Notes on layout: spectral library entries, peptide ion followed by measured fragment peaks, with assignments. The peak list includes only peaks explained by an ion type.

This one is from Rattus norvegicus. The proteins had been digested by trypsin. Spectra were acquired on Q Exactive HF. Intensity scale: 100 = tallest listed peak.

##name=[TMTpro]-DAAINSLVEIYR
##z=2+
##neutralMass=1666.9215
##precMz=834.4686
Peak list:
136.08;1.4 (Imm-Y)
175.12;6.1 (y(1))
305.21;1.8 (whole tag)
321.16;2.2 (y(2)-NH3)
338.18;1.4 (y(2))
420.24;6.8 (b(1))
451.27;5.2 (y(3))
491.28;2.7 (b(2))
562.32;5.4 (b(3))
580.31;1.3 (y(4))
675.40;4.8 (b(4))
679.38;1.1 (y(5))
789.44;2.4 (b(5))
792.46;1.3 (y(6))
825.46;2.1 (prec-H2O 2+)
858.46;4.7 (b(6)-H2O)
876.47;6.9 (b(6))
879.49;2.6 (y(7))
971.55;3.9 (b(7)-H2O)
976.51;1.5 (y(8)-NH3)
989.56;4.3 (b(7))
993.54;4.7 (y(8))
1088.63;3.8 (b(8))
1106.62;3.8 (y(9))
1177.66;4.7 (y(10))
1217.67;4.2 (b(9))
1248.69;26.0 (y(11))
1330.75;1.1 (b(10))
1667.93;100.0 (prec)
Match probability: 99%

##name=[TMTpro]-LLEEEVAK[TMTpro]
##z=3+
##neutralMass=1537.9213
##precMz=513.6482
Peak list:
231.10;4.6 (internal EE-CO)
241.08;18.6 (internal EE-H2O)
259.09;13.8 (internal EE)
305.21;24.6 (whole tag)
390.30;11.7 (a(1))
418.30;56.7 (b(1))
451.32;84.5 (y(1))
522.36;100.0 (y(2))
531.38;49.1 (b(2))
621.43;17.2 (y(3))
632.43;7.4 (a(3))
660.43;69.7 (b(3))
750.47;4.4 (y(4))
761.47;11.0 (a(4))
789.47;77.0 (b(4))
890.51;14.7 (a(5))
918.51;62.7 (b(5))
Match probability: 99%

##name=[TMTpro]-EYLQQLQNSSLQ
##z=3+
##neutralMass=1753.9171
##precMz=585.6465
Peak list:
136.08;9.1 (Imm-Y)
147.08;76.2 (y(1))
202.08;5.5 (internal NS)
242.15;13.1 (y(2)-H2O)
243.11;5.3 (internal QN)
243.13;2.0 (y(2)-NH3)
257.12;6.2 (internal QQ)
260.16;10.1 (y(2))
305.21;2.5 (whole tag)
312.13;3.3 (internal QNS-H2O)
330.14;2.4 (internal QNS)
356.19;2.2 (internal LQN)
370.21;4.9 (internal LQQ)
406.26;2.2 (a(1))
434.26;31.4 (b(1))
569.33;8.9 (a(2))
579.31;1.9 (b(2)-H2O)
597.32;100.0 (b(2))
658.32;1.9 (y(6)-H2O)
682.41;9.9 (a(3))
710.40;88.8 (b(3))
810.47;5.6 (a(4))
838.46;59.0 (b(4))
938.53;5.3 (a(5))
949.49;7.1 (b(5)-NH3)
966.52;47.8 (b(5))
1062.58;3.7 (b(6)-NH3)
1079.61;19.3 (b(6))
1207.66;3.8 (b(7))
Match probability: 99%